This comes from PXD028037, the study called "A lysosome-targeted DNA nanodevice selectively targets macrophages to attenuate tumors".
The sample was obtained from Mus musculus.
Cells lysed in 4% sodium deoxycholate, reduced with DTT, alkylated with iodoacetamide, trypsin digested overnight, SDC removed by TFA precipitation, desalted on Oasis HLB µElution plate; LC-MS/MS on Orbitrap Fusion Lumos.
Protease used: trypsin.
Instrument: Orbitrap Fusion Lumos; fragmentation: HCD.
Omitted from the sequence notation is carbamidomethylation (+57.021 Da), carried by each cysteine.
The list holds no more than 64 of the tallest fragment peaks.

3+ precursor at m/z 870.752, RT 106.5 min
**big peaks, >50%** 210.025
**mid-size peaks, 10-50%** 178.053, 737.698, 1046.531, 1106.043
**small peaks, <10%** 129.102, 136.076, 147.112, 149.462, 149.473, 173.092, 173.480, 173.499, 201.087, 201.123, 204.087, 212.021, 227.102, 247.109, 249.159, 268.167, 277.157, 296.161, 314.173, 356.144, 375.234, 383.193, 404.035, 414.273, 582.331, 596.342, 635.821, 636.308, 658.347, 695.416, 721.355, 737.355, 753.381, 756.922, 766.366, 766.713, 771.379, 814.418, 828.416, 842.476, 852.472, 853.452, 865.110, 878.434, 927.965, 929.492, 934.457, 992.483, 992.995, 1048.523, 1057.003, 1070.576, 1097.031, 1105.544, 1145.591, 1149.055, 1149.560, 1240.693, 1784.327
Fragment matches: y3 +SLR (375.23), y8 (934.46), y12++ (721.36), y15++ +QSV (878.43), y16++ +V (927.97), y17++ +E (992.48), y18++ +E (1057.00), y19++ +P (1105.54), y20++ +S (1149.06), y20+++ (766.37), b2 +EA (201.09), b3 +L (314.17), y19-NH3++ (1097.03), b3-H2O (296.16), b4-H2O (383.19), a2 (173.09), Y immonium (136.08), y19++ isotope (1106.04), y20++ isotope (1149.56)
Top hit: EALSPEEVQSVQEHLGYHSDSLR, probability 0.90
Formula: C111H172N32O41; Calculated monoisotopic mass: 2609.2358 Da; Explained intensity: 23%; Backbone bonds with an ion: 10 of 22; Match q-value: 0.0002; From protein: Anamorsin (Ciapin1, Q8WTY4); Measured neutral mass: 2609.234 Da